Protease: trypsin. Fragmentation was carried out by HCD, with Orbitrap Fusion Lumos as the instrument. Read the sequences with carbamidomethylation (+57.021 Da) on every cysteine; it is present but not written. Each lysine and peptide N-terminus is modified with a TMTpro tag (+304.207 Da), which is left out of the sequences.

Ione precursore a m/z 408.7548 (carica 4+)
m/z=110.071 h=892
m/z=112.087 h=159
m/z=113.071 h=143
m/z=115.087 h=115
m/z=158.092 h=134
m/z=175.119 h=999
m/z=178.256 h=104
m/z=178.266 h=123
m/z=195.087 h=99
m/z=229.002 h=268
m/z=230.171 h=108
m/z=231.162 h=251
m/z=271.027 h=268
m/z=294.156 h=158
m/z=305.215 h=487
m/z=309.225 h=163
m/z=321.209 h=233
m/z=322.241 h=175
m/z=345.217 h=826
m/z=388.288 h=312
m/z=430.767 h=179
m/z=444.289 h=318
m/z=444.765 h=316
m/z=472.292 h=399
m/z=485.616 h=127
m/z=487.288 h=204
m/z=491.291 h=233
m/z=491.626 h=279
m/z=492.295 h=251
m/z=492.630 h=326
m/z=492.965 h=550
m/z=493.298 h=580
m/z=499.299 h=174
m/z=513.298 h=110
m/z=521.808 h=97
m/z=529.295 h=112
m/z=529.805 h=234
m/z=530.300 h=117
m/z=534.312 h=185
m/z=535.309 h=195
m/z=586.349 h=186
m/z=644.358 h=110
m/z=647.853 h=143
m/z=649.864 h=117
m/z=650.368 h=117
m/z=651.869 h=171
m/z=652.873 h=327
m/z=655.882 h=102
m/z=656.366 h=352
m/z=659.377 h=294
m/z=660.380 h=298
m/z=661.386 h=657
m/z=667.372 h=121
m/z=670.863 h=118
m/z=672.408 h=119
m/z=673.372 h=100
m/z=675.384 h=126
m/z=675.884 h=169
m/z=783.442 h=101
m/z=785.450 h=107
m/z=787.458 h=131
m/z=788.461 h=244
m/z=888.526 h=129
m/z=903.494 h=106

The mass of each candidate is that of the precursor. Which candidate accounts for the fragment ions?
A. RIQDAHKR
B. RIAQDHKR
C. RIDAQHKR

RIDAQHKR, labeled C. Counting the matched b and y ions gives 7 for A, 7 for B and 9 for C.

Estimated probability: 0.99
Fragment matches:
Imm-H	110.07
Imm-R-NH3	112.09
y1-NH3	158.09
y1	175.12
b1^2	231.16
cleaved tag	305.22
b3^2	345.22
b5^2	444.77
y5^2	472.29
b6^2	513.30
y6^2	529.81
y7^2	586.35
b5	888.53